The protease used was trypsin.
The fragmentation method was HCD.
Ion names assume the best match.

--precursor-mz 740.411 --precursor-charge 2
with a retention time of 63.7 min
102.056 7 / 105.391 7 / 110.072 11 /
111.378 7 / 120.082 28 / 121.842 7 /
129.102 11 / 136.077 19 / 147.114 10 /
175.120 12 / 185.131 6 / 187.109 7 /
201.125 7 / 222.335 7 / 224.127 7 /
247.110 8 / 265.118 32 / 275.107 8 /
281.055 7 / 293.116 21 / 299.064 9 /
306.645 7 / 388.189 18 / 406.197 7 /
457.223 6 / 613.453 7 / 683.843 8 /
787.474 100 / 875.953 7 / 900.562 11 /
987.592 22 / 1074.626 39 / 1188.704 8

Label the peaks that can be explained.
175.12,y(1)
787.47,y(7)
900.56,y(8)
987.59,y(9)
1074.63,y(10)
293.12,b(2)
406.20,b(3)
275.11,b(2)-H2O
388.19,b(3)-H2O
102.06,a(1)
265.12,a(2)
201.13,int. LS
136.08,imm(Y)

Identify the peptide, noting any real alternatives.
EYLSSLPTLTLSR, 99%

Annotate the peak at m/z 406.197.
The signal at m/z 406.197 corresponds to b(3), namely the first 3 residues (EYL), charge 1+.

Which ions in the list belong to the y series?
y1, y7, y8, y9 and y10.